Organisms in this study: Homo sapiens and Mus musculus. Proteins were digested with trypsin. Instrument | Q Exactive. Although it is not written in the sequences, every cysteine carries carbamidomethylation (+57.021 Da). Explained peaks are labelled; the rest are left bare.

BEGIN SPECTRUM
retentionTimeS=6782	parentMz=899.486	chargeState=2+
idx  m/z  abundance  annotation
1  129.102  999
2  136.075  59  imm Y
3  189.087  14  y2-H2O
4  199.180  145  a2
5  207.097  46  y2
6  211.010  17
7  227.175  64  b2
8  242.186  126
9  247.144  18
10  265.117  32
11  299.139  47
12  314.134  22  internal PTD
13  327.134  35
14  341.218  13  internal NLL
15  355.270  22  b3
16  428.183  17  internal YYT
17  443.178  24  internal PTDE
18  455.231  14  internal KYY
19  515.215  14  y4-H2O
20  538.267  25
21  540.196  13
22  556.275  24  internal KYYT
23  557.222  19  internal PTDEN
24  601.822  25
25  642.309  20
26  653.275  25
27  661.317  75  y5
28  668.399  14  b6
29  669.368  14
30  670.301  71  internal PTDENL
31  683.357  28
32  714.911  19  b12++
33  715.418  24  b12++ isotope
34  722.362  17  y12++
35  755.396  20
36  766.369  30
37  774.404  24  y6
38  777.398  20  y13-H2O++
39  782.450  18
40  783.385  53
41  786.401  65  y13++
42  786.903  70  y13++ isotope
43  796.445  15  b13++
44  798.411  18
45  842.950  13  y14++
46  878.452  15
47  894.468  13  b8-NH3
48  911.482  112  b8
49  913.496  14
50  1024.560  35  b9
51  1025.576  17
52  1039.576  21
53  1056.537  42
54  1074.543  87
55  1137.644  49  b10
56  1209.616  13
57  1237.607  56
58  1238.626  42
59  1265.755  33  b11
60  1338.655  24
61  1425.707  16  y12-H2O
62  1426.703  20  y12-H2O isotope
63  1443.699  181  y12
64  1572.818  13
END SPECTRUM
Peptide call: ILKPTDENLLKYYTS
Certainty: 99%
Modified residues: none | Formula: C83H132N18O26 | Intensity explained: 42% | Source protein: Large ribosomal subunit protein uL15m (MRPL15, Q9P015) | Residues: 282-296 | Taxon: Homo sapiens | Precursor neutral mass: 1796.957 Da | Order not shown by the fragments: P4-D6, E7-N8, T14-S15